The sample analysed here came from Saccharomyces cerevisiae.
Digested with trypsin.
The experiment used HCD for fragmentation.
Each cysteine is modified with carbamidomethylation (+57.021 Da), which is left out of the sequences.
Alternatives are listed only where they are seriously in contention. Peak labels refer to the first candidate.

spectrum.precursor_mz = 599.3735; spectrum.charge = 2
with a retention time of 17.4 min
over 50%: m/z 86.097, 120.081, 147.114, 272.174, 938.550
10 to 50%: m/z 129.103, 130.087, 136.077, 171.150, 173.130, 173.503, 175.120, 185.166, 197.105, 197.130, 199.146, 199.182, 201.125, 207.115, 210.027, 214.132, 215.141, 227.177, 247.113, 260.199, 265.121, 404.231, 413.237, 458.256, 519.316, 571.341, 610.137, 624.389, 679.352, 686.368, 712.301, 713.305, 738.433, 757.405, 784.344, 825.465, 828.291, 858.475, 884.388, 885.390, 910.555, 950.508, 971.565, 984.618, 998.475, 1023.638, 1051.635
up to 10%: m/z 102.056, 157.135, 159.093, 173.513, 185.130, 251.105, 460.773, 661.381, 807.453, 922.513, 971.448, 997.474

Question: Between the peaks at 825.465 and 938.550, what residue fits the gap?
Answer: For a gap of 113.085, the match is leucine or isoleucine (L/I), with residue mass 113.084.

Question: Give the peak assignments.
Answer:
86.097: L/I immonium
938.550: b9
147.114: y1
129.103: y1-H2O
825.465: b8
1051.635: b10
260.199: y2
413.237: b8^2
404.231: b8-H2O^2
130.087: y1-NH3
910.555: a9
984.618: y9
214.132: b2
1023.638: a10
197.105: b2-NH3
738.433: b7
624.389: b6
807.453: b8-H2O
460.773: b9-H2O^2

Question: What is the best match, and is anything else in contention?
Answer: {"GRPSLINSLIK": "confident"}

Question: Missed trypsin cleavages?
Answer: Count: 0.

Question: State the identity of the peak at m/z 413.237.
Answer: mz=413.237; ion=b8^2; description=the first 8 residues (GRPSLINS), charge 2+

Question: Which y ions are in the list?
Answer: y1, y2 and y9.